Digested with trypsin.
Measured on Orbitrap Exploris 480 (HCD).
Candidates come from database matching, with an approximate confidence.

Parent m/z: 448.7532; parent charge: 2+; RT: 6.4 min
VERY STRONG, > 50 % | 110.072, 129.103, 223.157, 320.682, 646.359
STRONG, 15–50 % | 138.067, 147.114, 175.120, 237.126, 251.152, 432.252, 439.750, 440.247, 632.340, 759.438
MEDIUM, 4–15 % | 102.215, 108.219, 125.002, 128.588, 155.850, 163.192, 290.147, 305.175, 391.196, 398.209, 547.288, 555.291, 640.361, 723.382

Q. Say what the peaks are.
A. 175.120 [y1]; 547.288 [y4]; 646.359 [y5]; 759.438 [y6]; 251.152 [b2]; 223.157 [a2]; 439.750 [precursor-18(2+)]; 110.072 [imm H]

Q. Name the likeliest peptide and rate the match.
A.
- HIVDKER, secure, 99%

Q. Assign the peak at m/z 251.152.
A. The peak at m/z 251.152 is the ion b2, which here means the first 2 residues (HI), charge 1+.

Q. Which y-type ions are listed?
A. y1, y4, y5 and y6.